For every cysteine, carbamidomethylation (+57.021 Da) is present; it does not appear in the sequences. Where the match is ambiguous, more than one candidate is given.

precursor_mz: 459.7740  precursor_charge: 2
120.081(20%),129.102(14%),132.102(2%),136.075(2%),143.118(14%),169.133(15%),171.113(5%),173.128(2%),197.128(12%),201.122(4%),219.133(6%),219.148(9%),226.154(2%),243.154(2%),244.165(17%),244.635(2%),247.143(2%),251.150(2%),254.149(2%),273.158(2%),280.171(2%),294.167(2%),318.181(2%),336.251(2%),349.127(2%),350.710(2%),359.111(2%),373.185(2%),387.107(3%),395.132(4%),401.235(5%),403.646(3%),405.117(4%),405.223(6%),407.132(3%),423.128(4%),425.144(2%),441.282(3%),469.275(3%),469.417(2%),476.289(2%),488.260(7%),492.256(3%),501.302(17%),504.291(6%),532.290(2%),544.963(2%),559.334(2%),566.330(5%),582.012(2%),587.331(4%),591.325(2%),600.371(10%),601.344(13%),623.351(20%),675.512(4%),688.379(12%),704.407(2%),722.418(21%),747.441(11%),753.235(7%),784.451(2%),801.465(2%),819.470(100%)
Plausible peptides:
1. VPVGPHLSL - near certain
Calculated mass: 917.5335 Da
Precursor error: -0.0 ppm
Cleavages seen: 8 of 8
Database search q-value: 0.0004
Source protein: Paired amphipathic helix protein Sin3a (SIN3A, Q96ST3)
Residues: 771-779
Species: Homo sapiens
Measured neutral mass: 917.533 Da
Stretches of unproven order: none
Fragment matches: y1 (132.102), a2 (169.133), b2 (197.128), y2-H2O (201.122), y2 (219.133), int(HL) (251.150), int(PVG) (254.149), b6++ (294.167), b7++ (350.710), y8-H2O++ (401.235), int(GPHL) (405.223), y4 (469.275), int(PVGPH) (488.260), a6 (559.334), y5 (566.330), b6 (587.331), int(PVGPHL) (601.344), y6 (623.351), y7-H2O (704.407), y7 (722.418), y8-H2O (801.465), y8 (819.470)

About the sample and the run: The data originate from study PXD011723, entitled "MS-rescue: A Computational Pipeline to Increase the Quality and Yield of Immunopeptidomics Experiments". The specimen is from Homo sapiens. Peptides analyzed as is, no protease digest. The instrument used was Orbitrap Fusion Lumos.